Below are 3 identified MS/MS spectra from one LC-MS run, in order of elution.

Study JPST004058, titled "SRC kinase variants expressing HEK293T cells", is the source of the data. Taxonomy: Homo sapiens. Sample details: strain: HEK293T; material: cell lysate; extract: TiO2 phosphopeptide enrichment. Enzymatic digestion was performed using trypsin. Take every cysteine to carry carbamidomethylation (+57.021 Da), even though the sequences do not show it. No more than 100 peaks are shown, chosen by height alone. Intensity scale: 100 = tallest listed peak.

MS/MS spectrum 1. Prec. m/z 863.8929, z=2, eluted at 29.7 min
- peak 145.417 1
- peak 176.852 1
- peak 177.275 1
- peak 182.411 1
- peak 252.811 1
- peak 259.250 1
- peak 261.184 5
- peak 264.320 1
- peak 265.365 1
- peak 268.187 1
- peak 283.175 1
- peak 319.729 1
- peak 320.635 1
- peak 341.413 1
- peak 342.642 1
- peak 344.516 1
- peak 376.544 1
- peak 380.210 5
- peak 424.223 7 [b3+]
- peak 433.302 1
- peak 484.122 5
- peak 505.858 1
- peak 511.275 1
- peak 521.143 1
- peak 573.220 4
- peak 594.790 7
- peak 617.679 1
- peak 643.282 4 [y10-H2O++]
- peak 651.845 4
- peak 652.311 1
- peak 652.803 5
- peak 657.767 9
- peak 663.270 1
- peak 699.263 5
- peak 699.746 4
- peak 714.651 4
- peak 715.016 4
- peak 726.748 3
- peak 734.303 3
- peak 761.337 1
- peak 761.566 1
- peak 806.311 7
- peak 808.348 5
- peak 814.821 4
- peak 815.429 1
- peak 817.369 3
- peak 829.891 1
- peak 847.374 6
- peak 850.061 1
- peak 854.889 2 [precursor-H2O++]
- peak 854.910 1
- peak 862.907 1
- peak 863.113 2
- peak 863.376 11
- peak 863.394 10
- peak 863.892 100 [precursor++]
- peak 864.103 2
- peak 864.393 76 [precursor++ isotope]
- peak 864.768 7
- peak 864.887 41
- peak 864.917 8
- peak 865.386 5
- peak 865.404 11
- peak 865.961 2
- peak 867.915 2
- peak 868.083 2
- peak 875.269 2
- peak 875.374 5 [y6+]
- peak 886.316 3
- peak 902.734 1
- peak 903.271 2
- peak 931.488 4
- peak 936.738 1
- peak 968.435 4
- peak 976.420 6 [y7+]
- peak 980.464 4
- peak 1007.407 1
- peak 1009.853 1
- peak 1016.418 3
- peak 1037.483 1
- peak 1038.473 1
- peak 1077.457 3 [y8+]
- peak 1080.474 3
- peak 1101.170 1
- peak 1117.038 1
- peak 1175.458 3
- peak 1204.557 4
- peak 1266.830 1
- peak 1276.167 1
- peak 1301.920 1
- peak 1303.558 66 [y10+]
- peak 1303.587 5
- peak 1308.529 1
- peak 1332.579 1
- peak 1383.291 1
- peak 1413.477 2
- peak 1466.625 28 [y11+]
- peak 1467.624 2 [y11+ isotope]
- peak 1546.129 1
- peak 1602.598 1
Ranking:
  IFYPETTDVY(+79.97)DRK, fairly confident, 90%
PTMs: phosphorylation on Y10 | Calculated monoisotopic mass: 1725.7651 Da | Bond coverage: 5 of 12 | Species: Homo sapiens | Order not shown by the fragments: I1-F2, P4-E5, D8-K13

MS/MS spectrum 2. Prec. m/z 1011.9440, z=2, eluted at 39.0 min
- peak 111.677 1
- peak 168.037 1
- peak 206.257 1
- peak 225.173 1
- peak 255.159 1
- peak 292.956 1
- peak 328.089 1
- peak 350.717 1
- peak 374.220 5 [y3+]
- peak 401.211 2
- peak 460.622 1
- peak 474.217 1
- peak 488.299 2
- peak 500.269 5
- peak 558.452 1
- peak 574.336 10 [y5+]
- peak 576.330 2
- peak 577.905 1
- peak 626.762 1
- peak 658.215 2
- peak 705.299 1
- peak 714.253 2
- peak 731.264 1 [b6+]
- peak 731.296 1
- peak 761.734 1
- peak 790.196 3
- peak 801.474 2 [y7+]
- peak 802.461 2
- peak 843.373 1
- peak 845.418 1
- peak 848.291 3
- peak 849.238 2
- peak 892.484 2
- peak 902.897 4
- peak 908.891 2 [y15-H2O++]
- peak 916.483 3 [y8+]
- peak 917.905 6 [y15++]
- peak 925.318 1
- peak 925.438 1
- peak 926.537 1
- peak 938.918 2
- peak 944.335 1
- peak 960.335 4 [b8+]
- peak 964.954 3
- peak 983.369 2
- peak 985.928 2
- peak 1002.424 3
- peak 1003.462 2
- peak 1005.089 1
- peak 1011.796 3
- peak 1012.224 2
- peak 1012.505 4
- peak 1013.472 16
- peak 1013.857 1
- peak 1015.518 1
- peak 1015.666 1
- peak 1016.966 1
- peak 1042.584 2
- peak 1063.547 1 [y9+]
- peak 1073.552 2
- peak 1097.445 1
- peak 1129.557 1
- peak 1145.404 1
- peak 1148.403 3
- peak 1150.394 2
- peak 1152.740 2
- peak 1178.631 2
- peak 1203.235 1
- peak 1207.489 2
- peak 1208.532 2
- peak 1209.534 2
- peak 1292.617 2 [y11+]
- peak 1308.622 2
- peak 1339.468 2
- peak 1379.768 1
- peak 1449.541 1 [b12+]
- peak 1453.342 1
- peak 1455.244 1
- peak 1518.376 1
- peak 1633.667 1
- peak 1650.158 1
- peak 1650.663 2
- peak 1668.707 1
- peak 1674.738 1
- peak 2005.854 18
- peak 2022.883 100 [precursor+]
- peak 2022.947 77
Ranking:
  TSIDAY(+79.97)DNFDNISLAQR, fairly confident, 90%
PTMs: phosphorylation on Y6 | Calculated monoisotopic mass: 2021.8732 Da | Bond coverage: 7 of 16 | Species: Homo sapiens | Order not shown by the fragments: T1-S2, I3-Y6, D7-N8, N11-I12, S13-L14, A15-R17

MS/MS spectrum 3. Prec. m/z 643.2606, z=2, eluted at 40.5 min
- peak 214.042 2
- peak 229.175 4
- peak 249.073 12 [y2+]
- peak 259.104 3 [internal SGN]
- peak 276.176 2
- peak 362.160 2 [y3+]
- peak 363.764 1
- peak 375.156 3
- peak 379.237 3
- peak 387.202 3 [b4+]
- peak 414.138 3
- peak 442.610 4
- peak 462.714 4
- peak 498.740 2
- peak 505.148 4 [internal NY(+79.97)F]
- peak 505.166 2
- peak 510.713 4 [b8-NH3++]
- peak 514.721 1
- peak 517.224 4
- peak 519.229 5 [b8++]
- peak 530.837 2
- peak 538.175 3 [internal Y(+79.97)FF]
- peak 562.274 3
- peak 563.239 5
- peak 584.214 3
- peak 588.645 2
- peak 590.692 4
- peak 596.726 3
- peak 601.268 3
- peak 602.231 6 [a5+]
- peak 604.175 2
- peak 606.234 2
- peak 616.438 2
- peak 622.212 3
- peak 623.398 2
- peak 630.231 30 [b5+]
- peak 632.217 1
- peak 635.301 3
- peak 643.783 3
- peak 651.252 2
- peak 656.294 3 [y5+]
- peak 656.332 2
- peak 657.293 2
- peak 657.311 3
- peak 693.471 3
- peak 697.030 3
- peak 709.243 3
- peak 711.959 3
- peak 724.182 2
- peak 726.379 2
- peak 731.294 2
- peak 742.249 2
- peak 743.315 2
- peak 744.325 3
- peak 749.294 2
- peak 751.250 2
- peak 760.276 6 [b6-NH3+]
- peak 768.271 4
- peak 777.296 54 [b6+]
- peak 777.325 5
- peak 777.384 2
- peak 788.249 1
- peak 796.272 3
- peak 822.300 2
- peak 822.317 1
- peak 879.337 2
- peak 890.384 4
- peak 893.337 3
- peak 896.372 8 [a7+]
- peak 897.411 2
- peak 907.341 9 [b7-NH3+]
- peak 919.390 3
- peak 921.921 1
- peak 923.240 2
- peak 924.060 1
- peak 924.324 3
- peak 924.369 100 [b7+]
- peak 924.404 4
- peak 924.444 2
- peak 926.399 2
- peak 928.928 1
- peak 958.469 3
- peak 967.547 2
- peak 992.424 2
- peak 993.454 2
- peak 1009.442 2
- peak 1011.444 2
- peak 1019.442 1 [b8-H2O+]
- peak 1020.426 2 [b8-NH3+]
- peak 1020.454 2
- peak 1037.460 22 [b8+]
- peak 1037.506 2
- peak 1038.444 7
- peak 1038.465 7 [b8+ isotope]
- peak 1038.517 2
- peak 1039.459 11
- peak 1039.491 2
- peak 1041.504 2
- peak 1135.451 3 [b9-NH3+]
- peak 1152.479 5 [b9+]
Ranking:
  KSGNY(+79.97)FFLDD, confident, 99%
PTMs: phosphorylation on Y5 | Calculated monoisotopic mass: 1284.5064 Da | Bond coverage: 6 of 9 | Species: Homo sapiens | Order not shown by the fragments: K1-N4